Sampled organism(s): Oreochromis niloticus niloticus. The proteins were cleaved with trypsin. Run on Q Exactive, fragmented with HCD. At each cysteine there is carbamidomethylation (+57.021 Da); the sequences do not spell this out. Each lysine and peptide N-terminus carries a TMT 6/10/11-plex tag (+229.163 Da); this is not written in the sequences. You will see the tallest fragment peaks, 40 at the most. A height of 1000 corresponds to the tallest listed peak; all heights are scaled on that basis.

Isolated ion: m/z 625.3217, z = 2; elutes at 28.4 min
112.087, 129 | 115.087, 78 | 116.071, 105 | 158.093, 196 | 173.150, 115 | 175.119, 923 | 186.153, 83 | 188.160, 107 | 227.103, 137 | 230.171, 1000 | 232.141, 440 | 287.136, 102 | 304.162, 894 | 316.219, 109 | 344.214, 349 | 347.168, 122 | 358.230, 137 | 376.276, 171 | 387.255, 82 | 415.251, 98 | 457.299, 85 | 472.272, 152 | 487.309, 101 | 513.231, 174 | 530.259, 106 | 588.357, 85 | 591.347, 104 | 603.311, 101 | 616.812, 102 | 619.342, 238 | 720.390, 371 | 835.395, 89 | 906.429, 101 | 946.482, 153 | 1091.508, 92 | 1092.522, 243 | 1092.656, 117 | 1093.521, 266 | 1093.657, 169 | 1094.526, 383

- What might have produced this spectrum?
  NAGFTPEER
Match probability: 99%

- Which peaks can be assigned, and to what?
  - R-17 immonium, 112.09
- y1-17, 158.09
- y1, 175.12
- int. PE, 227.10
- whole tag, 230.17
- y2-17, 287.14
- y2, 304.16
- a1, 316.22
- b1, 344.21
- a2, 387.26
- b2, 415.25
- b3, 472.27
- y4-17, 513.23
- y4, 530.26
- a4, 591.35
- prec-17^2+, 616.81
- b4, 619.34
- b5, 720.39
- y7, 835.40
- y8, 906.43
- b7, 946.48

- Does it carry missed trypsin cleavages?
  No, none.